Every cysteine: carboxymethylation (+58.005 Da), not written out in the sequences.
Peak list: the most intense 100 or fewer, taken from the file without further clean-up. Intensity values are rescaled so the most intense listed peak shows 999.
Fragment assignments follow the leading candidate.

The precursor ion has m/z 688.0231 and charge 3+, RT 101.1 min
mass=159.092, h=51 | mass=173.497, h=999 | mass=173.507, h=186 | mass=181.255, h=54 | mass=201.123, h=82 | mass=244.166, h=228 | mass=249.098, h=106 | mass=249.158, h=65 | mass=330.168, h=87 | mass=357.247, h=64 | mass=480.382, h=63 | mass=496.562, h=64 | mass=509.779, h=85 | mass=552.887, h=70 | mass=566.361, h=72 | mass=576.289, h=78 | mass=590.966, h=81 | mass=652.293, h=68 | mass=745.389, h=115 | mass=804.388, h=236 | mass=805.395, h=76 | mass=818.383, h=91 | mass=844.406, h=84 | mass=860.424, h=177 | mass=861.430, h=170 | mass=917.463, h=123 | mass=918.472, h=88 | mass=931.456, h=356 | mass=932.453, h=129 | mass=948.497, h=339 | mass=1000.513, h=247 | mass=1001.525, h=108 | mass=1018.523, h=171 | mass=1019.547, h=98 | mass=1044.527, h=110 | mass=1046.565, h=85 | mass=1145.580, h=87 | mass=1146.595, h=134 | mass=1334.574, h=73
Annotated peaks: 244.166 y2; 357.247 y3; 745.389 y6; 860.424 y7; 931.456 y8; 1044.527 y9; 1145.580 y10; 804.388 b7; 917.463 b8; 1018.523 b9; 1000.513 b9-18; 844.406 b15-18(2+); 805.395 b7+i; 861.430 y7+i; 918.472 b8+i; 932.453 y8+i; 1001.525 b9-18+i
Sequence: KFLDGNELTLADCNLLPK
Certainty: 0.90
Mods: only the fixed ones
Chemical formula: C91H148N22O30S
Error: +1.1 ppm

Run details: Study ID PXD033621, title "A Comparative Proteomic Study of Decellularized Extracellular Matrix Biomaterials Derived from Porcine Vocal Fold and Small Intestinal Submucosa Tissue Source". The sample material stems from Sus scrofa. The protease here was trypsin. MS instrument: Orbitrap Fusion.